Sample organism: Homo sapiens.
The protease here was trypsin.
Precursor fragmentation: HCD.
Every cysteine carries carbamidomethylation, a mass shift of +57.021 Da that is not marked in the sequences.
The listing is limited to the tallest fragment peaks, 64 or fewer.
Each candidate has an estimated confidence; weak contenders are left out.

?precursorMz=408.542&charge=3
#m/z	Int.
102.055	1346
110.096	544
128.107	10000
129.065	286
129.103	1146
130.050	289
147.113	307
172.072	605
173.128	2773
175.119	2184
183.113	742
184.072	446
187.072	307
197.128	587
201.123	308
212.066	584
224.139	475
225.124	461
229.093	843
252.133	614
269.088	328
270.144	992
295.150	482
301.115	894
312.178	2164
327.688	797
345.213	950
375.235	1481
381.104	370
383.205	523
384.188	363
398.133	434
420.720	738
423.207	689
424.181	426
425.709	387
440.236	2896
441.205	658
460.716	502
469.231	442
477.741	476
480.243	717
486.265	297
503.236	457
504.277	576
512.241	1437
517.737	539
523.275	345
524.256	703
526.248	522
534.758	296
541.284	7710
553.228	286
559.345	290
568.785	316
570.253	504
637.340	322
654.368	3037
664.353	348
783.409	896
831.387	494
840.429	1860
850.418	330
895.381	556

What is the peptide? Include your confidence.
[+42.0106]-LNNGEITQHR (prob. 0.99)

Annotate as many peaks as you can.
  128.11 a1
  541.28 y4
  654.37 y5
  440.24 y3
  175.12 y1
  312.18 y2
  840.43 y7
  102.06 imm(E)
  270.14 b2
  783.41 y6
  301.12 internal NGE
  229.09 internal NN
  327.69 y5++
  420.72 y7++
  524.26 y4-NH3
  441.21 b4
  252.13 b2-H2O
  172.07 internal NG
  383.21 y6-H2O++
  526.25 y9-NH3++
  570.25 b5
  295.15 y2-NH3
  477.74 y8++
  469.23 y8-NH3++
  424.18 b4-NH3
  384.19 b3
  523.28 y4-H2O
  637.34 y5-NH3
  187.07 internal GE
  534.76 y9++
  553.23 b5-NH3

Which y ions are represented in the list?
y1, y2, y3, y4, y5, y6, y7, y8 and y9.

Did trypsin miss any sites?
There are none.

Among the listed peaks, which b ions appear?
b2, b3, b4 and b5.

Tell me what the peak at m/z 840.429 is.
The ion at m/z 840.429 is y7, corresponding to the last 7 residues (GEITQHR), charge 1+.